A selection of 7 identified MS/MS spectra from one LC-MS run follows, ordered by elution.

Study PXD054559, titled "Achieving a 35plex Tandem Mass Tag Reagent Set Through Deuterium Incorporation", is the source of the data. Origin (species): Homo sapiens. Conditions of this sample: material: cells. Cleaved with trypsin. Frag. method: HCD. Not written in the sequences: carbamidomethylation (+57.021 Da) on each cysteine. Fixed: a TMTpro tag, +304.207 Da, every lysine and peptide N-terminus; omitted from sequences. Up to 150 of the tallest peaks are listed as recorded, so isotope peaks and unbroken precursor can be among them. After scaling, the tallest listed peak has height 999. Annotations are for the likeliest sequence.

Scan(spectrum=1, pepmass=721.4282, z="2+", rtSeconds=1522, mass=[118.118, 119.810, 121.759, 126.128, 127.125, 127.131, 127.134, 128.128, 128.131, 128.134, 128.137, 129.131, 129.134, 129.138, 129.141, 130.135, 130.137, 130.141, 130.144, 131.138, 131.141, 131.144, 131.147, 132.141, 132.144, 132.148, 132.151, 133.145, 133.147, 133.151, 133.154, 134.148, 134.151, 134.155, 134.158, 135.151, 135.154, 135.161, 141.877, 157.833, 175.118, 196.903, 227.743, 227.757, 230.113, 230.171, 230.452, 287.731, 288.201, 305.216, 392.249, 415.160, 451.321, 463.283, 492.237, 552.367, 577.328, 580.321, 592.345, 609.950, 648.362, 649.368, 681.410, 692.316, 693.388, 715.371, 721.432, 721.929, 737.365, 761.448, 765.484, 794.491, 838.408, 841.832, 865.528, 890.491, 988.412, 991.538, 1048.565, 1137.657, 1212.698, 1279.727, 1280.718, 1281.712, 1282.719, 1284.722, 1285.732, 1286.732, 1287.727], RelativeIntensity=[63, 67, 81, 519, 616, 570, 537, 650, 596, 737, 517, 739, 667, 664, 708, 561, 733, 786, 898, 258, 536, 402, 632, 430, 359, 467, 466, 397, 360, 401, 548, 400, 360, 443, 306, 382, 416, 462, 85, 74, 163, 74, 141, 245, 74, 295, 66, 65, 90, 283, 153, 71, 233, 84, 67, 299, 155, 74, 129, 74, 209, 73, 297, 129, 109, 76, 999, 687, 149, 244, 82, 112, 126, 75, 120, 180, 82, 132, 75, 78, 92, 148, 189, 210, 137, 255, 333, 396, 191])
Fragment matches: 721.432 precursor^2, 130.144 tag reporter, 130.141 tag reporter, 129.131 tag reporter, 128.134 tag reporter, 130.137 tag reporter, 129.141 tag reporter, 721.929 precursor^2 isotope, 129.134 tag reporter, 129.138 tag reporter, 128.128 tag reporter, 131.147 tag reporter, 127.125 tag reporter, 128.131 tag reporter, 127.131 tag reporter, 130.135 tag reporter, 133.154 tag reporter, 127.134 tag reporter, 131.141 tag reporter, 126.128 tag reporter, 128.137 tag reporter, 132.148 tag reporter, 132.151 tag reporter, 135.161 tag reporter, 134.155 tag reporter, 132.141 tag reporter, 135.154 tag reporter, 131.144 tag reporter, 133.151 tag reporter, 134.148 tag reporter, 133.145 tag reporter, 135.151 tag reporter, 133.147 tag reporter, 134.151 tag reporter, 132.144 tag reporter, 134.158 tag reporter, 552.367 y2, 681.410 y3, 305.216 whole tag, 131.138 tag reporter, 761.448 b5, 451.321 y1, 648.362 b4, 890.491 b6, 577.328 b3, 392.249 b1, 991.538 b7, 865.528 y5, 794.491 y4, 463.283 b2, 649.368 b4 isotope
Best candidate: SANAIETK
Conf.: almost certain, 99%

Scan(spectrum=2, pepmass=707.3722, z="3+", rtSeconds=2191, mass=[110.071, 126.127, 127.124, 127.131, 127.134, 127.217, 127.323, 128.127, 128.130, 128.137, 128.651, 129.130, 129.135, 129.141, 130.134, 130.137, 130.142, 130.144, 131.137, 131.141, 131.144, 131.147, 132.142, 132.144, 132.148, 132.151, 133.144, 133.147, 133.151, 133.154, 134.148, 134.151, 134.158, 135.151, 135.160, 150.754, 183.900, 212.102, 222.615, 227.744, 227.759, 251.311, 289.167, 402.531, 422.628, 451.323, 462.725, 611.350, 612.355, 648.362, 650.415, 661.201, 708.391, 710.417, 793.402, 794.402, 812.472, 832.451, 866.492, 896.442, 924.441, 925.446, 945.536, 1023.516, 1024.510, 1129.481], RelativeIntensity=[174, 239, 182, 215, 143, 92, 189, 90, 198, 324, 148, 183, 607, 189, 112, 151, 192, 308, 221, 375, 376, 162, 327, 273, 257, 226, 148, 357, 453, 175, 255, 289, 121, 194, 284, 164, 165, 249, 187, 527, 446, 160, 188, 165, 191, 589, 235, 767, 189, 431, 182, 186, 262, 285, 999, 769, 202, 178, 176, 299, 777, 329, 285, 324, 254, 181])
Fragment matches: 793.402 b5, 924.441 b6, 794.402 b5 isotope, 611.350 y2, 129.135 tag reporter, 451.323 y1, 133.151 tag reporter, 131.144 tag reporter, 131.141 tag reporter, 133.147 tag reporter, 925.446 b6 isotope, 132.142 tag reporter, 1023.516 b7, 128.137 tag reporter, 130.144 tag reporter, 896.442 a6, 134.151 tag reporter, 710.417 y3, 135.160 tag reporter, 132.144 tag reporter, 132.148 tag reporter, 134.148 tag reporter, 126.127 tag reporter, 132.151 tag reporter, 131.137 tag reporter, 127.131 tag reporter, 128.130 tag reporter, 135.151 tag reporter, 130.142 tag reporter, 129.141 tag reporter, 612.355 y2 isotope, 129.130 tag reporter, 127.124 tag reporter, 133.154 tag reporter, 131.147 tag reporter, 130.137 tag reporter, 133.144 tag reporter, 127.134 tag reporter, 134.158 tag reporter, 130.134 tag reporter, 128.127 tag reporter
Best candidate: ESTGNMVTGQTVCK
Conf.: highly likely, 90%

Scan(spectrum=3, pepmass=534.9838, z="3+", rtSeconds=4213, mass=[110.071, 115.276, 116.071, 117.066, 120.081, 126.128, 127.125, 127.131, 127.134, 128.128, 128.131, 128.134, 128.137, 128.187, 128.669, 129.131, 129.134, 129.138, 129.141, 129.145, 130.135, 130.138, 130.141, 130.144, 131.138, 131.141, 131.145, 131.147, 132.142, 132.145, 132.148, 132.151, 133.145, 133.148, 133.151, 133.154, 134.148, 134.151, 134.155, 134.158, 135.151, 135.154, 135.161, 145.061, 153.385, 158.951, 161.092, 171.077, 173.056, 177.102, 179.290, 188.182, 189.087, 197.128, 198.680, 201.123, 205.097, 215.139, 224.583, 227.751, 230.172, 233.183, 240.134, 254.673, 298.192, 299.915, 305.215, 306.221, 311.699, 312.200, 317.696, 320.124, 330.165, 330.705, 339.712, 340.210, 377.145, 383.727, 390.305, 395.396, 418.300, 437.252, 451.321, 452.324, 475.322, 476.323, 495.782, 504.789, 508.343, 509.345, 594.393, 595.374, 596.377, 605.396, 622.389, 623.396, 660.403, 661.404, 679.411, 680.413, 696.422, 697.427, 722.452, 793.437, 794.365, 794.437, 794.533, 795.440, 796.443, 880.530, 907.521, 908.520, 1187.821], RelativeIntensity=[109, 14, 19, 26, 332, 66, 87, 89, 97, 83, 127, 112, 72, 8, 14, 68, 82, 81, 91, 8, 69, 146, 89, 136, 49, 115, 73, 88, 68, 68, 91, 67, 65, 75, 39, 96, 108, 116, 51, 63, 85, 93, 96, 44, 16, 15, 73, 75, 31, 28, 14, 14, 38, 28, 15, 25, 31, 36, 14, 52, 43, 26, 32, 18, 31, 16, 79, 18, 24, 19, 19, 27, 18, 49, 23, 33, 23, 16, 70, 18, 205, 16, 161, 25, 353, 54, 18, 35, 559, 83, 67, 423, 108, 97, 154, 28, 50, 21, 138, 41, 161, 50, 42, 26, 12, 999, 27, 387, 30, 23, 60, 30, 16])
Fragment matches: 794.437 b5, 508.343 y2, 595.374 y3, 795.440 b5 isotope, 475.322 b2, 120.081 F immonium, 418.300 b1, 696.422 y4, 451.321 y1, 622.389 b3, 130.138 tag reporter, 679.411 b4, 130.144 tag reporter, 128.131 tag reporter, 134.151 tag reporter, 131.141 tag reporter, 128.134 tag reporter, 596.377 y3 isotope, 134.148 tag reporter, 127.134 tag reporter, 133.154 tag reporter, 135.161 tag reporter, 135.154 tag reporter, 129.141 tag reporter, 132.148 tag reporter, 127.131 tag reporter, 130.141 tag reporter, 131.147 tag reporter, 127.125 tag reporter, 135.151 tag reporter, 128.128 tag reporter, 509.345 y2 isotope, 129.134 tag reporter, 129.138 tag reporter, 305.215 whole tag, 133.148 tag reporter, 171.077 internal TS-H2O, 161.092 internal TS-CO, 131.145 tag reporter, 128.137 tag reporter, 390.305 a1, 130.135 tag reporter, 132.145 tag reporter, 129.131 tag reporter, 132.142 tag reporter, 132.151 tag reporter, 594.393 a3, 126.128 tag reporter, 133.145 tag reporter, 134.158 tag reporter, 907.521 b6, 476.323 b2 isotope, 134.155 tag reporter, 697.427 y4 isotope, 131.138 tag reporter, 145.061 internal SG, 680.413 b4 isotope, 133.151 tag reporter, 189.087 internal TS, 215.139 internal LT, 298.192 y3^2, 205.097 internal GF, 173.056 internal GD, 908.520 b6 isotope, 796.443 b5 2nd isotope, 623.396 b3 isotope, 197.128 internal LT-H2O, 177.102 internal GF-CO, 320.124 internal FGD, 117.066 internal SG-CO, 452.324 y1 isotope, 339.712 y4-H2O^2, 377.145 internal GFGD, 330.165 internal DLT, 306.221 whole tag isotope, 254.673 y2^2, 129.145 tag reporter
Best candidate: LGFGDLTSGK
Conf.: almost certain, 99%

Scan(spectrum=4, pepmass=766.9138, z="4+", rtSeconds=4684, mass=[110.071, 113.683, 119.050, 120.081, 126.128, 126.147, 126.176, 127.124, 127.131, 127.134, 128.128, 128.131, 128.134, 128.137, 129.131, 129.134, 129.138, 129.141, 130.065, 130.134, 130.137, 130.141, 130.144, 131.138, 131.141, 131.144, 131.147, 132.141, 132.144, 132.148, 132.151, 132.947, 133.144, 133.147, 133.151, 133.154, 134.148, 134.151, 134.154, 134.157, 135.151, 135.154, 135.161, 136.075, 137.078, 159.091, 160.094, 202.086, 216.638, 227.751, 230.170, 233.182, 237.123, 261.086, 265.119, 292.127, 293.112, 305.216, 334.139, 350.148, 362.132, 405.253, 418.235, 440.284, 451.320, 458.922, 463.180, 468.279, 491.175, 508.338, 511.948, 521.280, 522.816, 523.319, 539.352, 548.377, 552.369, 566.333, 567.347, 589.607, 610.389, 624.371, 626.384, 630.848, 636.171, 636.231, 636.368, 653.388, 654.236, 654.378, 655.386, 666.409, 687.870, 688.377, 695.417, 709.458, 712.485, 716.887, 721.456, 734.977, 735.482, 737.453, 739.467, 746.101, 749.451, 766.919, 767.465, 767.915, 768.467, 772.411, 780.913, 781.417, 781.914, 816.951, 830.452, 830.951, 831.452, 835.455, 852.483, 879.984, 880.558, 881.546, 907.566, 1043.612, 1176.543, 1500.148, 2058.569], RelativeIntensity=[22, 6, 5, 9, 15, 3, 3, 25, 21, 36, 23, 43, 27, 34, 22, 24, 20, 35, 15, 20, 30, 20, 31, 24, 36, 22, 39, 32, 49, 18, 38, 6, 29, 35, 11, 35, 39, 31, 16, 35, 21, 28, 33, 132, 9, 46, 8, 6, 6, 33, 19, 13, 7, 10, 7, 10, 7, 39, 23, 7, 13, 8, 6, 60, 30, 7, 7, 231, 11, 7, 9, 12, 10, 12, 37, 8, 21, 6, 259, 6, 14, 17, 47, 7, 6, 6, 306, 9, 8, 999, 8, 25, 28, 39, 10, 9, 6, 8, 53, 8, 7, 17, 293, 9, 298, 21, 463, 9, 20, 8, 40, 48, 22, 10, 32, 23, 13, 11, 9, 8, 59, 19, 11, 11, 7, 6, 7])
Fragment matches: 136.075 Y immonium, 132.144 tag reporter, 781.417 b11^2 isotope, 159.091 W immonium, 128.131 tag reporter, 780.913 b11^2, 131.147 tag reporter, 134.148 tag reporter, 688.377 b10^2 isotope, 305.216 whole tag, 132.151 tag reporter, 131.141 tag reporter, 127.134 tag reporter, 133.154 tag reporter, 133.147 tag reporter, 129.141 tag reporter, 134.157 tag reporter, 128.137 tag reporter, 135.161 tag reporter, 830.452 b12^2, 132.141 tag reporter, 134.151 tag reporter, 130.144 tag reporter, 451.320 y1, 130.137 tag reporter, 133.144 tag reporter, 135.154 tag reporter, 687.870 b10^2, 128.134 tag reporter, 127.124 tag reporter, 666.409 y3, 129.134 tag reporter, 131.138 tag reporter, 128.128 tag reporter, 830.951 b12^2 isotope, 110.071 H immonium, 129.131 tag reporter, 781.914 b11^2 2nd isotope, 131.144 tag reporter, 127.131 tag reporter, 135.151 tag reporter, 552.369 y2, 130.134 tag reporter, 130.141 tag reporter, 129.138 tag reporter, 132.148 tag reporter, 134.154 tag reporter, 126.128 tag reporter, 831.452 b12^2 2nd isotope, 523.319 b7^2 isotope, 907.566 b6, 835.455 y4-NH3, 133.151 tag reporter, 695.417 b4, 522.816 b7^2, 852.483 y4, 137.078 Y immonium isotope, 160.094 W immonium isotope, 879.984 b13^2, 772.411 b11-NH3^2, 630.848 b9^2, 458.922 b10^3, 418.235 y4-NH3^2, 566.333 b8^2
Best candidate: GPVHIVHSENWVVYQYWNTK
Conf.: highly likely, 90%

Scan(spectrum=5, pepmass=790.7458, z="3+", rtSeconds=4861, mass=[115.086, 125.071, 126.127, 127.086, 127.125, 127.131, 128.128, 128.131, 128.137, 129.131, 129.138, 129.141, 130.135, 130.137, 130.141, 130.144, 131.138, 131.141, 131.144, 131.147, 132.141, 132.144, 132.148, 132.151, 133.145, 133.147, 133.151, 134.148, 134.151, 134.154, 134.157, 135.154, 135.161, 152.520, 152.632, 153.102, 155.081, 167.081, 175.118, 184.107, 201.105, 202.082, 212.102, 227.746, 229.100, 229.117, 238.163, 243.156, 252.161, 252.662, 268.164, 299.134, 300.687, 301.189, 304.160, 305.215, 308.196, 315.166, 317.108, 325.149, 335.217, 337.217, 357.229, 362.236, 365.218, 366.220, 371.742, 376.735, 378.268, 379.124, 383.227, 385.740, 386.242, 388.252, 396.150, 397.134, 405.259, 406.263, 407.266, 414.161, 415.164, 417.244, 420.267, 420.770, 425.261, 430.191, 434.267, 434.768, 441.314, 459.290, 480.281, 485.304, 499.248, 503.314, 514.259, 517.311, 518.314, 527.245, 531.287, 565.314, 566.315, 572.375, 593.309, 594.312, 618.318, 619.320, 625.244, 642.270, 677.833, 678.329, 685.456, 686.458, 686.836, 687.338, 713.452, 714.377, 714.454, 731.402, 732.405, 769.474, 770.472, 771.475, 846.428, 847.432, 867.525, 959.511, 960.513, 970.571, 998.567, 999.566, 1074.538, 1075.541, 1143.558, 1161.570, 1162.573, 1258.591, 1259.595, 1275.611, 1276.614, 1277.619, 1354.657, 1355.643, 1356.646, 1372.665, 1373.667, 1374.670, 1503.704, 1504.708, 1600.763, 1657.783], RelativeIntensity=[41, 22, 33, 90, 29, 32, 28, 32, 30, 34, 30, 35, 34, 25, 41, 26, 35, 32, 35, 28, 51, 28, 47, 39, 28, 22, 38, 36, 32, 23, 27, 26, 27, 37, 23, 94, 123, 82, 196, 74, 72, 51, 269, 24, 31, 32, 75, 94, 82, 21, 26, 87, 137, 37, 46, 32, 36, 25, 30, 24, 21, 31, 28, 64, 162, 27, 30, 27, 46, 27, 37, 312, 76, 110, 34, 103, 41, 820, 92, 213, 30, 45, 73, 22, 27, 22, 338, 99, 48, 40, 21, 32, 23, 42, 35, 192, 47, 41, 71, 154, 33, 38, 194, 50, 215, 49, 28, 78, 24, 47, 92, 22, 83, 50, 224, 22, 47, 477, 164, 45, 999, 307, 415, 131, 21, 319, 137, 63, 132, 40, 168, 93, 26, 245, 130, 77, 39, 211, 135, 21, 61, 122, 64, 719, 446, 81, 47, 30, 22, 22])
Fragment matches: 770.472 b5, 406.263 b1, 1372.665 y12, 731.402 y6, 1373.667 y12 isotope, 846.428 y7, 959.511 y8, 771.475 b5 isotope, 212.102 internal PN, 1161.570 y10, 713.452 b4, 618.318 y5, 414.161 internal PNSD, 1275.611 y11, 175.118 y1, 593.309 internal PPLGPM, 1074.538 y9, 732.405 y6 isotope, 365.218 internal PPLG, 960.513 y8 isotope, 1276.614 y11 isotope, 998.567 b7, 847.432 y7 isotope, 1162.573 y10 isotope, 155.081 internal GP, 1355.643 y12-NH3, 1075.541 y9 isotope, 685.456 a4, 407.266 b1 isotope, 127.086 internal GP-CO, 299.134 internal PNS, 686.836 y12^2, 1374.670 y12 2nd isotope, 642.270 internal PNSDID, 1258.591 y11-NH3, 184.107 internal PN-CO, 201.105 internal PM-CO, 531.287 y4, 1356.646 y12-NH3 isotope, 970.571 a7, 1354.657 y12-H2O, 202.082 internal NS, 132.141 tag reporter, 687.338 y12^2 isotope, 594.312 internal PPLGPM isotope, 619.320 y5 isotope, 132.148 tag reporter, 714.454 b4 isotope, 678.329 y12-NH3^2, 1503.704 y13, 378.268 a1, 304.160 y2, 417.244 y3, 503.314 b2, 527.245 internal PNSDI, 130.141 tag reporter, 999.566 b7 isotope, 1259.595 y11-NH3 isotope, 132.151 tag reporter, 572.375 a3, 133.151 tag reporter, 134.148 tag reporter, 308.196 internal PPL, 131.144 tag reporter, 514.259 y4-NH3, 131.138 tag reporter, 129.141 tag reporter, 130.135 tag reporter, 129.131 tag reporter, 126.127 tag reporter, 128.131 tag reporter, 229.117 internal DI, 134.151 tag reporter, 127.131 tag reporter, 485.304 b2-H2O, 131.141 tag reporter, 305.215 whole tag, 229.100 internal PM, 129.138 tag reporter, 128.137 tag reporter, 1504.708 y13 isotope, 317.108 internal NSD, 415.164 internal PNSD isotope, 127.125 tag reporter, 131.147 tag reporter, 128.128 tag reporter, 133.145 tag reporter, 132.144 tag reporter, 135.161 tag reporter, 366.220 internal PPLG isotope, 134.157 tag reporter, 1143.558 y10-H2O, 130.144 tag reporter, 268.164 internal PLG, 135.154 tag reporter, 130.137 tag reporter, 315.166 internal LSN, 677.833 y12-H2O^2, 134.154 tag reporter, 686.458 a4 isotope, 714.377 y6-NH3, 133.147 tag reporter, 1600.763 y14, 1657.783 y15, 430.191 internal NSDI, 1277.619 y11 2nd isotope, 867.525 b6
Best candidate: TPPLGPMPNSDIDLSNLER
Conf.: almost certain, 99%

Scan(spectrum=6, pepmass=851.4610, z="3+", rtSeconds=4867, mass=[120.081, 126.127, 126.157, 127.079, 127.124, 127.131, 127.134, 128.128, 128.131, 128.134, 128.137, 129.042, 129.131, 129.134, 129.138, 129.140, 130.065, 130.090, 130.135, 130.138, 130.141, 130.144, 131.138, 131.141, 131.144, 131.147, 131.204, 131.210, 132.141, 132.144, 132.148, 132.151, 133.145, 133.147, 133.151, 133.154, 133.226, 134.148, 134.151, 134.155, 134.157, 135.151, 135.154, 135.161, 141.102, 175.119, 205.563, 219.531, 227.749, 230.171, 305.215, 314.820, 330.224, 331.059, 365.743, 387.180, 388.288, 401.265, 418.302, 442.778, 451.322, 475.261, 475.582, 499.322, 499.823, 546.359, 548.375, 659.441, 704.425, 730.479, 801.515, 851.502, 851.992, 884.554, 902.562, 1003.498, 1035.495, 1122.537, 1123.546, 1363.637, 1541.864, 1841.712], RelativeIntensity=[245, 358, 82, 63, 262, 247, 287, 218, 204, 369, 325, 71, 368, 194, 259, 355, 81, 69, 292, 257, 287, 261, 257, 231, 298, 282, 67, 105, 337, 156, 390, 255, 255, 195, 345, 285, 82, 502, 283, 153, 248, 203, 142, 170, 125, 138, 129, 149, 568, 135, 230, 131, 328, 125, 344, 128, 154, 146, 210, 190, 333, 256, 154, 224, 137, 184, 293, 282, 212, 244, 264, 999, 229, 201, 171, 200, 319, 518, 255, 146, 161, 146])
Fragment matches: 1122.537 y11, 134.148 tag reporter, 132.148 tag reporter, 128.134 tag reporter, 129.131 tag reporter, 126.127 tag reporter, 129.140 tag reporter, 133.151 tag reporter, 132.141 tag reporter, 128.137 tag reporter, 131.144 tag reporter, 130.135 tag reporter, 130.141 tag reporter, 127.134 tag reporter, 133.154 tag reporter, 134.151 tag reporter, 131.147 tag reporter, 659.441 b3, 801.515 b5, 127.124 tag reporter, 130.144 tag reporter, 129.138 tag reporter, 130.138 tag reporter, 131.138 tag reporter, 475.261 y4, 1123.546 y11 isotope, 133.145 tag reporter, 132.151 tag reporter, 134.157 tag reporter, 127.131 tag reporter, 730.479 b4, 131.141 tag reporter, 305.215 whole tag, 128.128 tag reporter, 128.131 tag reporter, 135.151 tag reporter, 884.554 b6-H2O, 133.147 tag reporter, 129.134 tag reporter, 546.359 b2, 902.562 b6, 135.161 tag reporter, 132.144 tag reporter, 134.155 tag reporter, 135.154 tag reporter, 175.119 y1
Best candidate: QLIAATISSQISGSVTSENVSR
Conf.: highly likely, 90%

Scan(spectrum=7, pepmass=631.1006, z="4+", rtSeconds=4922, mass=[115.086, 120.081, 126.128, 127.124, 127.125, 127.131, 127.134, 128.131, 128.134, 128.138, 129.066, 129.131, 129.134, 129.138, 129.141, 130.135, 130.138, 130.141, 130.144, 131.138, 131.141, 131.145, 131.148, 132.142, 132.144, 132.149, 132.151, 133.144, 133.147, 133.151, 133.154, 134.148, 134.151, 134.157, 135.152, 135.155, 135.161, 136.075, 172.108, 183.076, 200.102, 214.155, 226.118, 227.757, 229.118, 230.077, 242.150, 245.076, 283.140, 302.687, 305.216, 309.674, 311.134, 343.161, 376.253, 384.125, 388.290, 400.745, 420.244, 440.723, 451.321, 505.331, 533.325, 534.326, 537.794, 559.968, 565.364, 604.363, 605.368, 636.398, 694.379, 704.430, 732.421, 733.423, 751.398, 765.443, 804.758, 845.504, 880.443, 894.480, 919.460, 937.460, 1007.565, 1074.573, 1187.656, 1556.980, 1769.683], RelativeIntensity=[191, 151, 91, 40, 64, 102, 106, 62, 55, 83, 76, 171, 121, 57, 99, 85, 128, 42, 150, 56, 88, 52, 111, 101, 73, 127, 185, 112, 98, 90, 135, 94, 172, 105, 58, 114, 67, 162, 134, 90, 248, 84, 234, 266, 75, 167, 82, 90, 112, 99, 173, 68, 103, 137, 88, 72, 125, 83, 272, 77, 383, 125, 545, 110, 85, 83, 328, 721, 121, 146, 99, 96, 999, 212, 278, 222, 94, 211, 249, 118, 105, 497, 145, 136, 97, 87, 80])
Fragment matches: 732.421 b4, 604.363 b3, 533.325 b2, 451.321 y1, 565.364 y2, 420.244 b1, 200.102 internal AQ, 765.443 y4, 733.423 b4 isotope, 845.504 b5, 132.151 tag reporter, 305.216 whole tag, 134.151 tag reporter, 129.131 tag reporter, 230.077 internal ND, 130.144 tag reporter, 636.398 y3, 1007.565 y6, 343.161 internal IND, 1074.573 b7, 133.154 tag reporter, 172.108 internal AQ-CO, 130.138 tag reporter, 132.149 tag reporter, 505.331 a2, 129.134 tag reporter, 605.368 b3 isotope, 894.480 y5, 135.155 tag reporter, 133.144 tag reporter, 131.148 tag reporter, 534.326 b2 isotope, 127.134 tag reporter, 134.157 tag reporter, 127.131 tag reporter, 132.142 tag reporter, 129.141 tag reporter, 133.147 tag reporter, 1187.656 b8, 704.430 a4, 134.148 tag reporter, 126.128 tag reporter, 133.151 tag reporter, 131.141 tag reporter, 130.135 tag reporter, 214.155 internal QI-CO, 128.138 tag reporter, 242.150 internal QI, 229.118 internal DL, 132.144 tag reporter, 135.161 tag reporter, 127.125 tag reporter, 128.131 tag reporter, 135.152 tag reporter, 129.138 tag reporter, 131.138 tag reporter, 128.134 tag reporter, 131.145 tag reporter, 130.141 tag reporter, 127.124 tag reporter
Best candidate: DLAQINDLQAQLEEANK
Conf.: almost certain, 99%